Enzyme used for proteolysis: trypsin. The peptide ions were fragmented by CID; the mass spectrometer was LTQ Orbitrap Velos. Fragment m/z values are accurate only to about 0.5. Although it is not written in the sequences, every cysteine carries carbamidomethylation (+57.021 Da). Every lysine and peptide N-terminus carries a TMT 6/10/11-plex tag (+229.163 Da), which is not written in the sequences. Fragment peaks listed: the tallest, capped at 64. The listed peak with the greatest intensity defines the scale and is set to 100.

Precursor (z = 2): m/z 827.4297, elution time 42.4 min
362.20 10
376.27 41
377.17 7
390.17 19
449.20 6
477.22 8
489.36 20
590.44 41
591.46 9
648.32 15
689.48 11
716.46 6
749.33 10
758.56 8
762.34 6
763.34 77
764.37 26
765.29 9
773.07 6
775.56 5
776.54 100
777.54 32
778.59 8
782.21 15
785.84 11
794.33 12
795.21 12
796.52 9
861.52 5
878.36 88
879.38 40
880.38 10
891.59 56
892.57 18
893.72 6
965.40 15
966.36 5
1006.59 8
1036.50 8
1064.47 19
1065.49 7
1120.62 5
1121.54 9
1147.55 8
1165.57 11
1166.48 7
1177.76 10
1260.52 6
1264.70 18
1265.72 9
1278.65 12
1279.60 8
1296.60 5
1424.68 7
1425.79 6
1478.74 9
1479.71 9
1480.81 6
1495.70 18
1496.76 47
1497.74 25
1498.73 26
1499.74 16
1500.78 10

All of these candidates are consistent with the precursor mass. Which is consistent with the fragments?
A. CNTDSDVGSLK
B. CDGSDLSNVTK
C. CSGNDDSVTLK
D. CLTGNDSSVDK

Best fit: C

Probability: 99%
Assignments:
  376.27 y1
  489.36 y2
  590.44 y3
  689.48 y4
  776.54 y5
  891.59 y6
  1006.59 y7
  1120.62 y8
  1177.76 y9
  1264.70 y10
  390.17 b1
  477.22 b2
  648.32 b4
  763.34 b5
  878.36 b6
  965.40 b7
  1064.47 b8
  1165.57 b9
  1278.65 b10
  758.56 y5-H2O
  1147.55 b9-H2O
  1260.52 b10-H2O
  362.20 a1
  449.20 a2
  1036.50 a8
  377.17 y1+i
  591.46 y3+i
  764.37 b5+i
  777.54 y5+i
  879.38 b6+i
  892.57 y6+i
  966.36 b7+i
  1065.49 b8+i
  1166.48 b9+i
  1265.72 y10+i
  1279.60 b10+i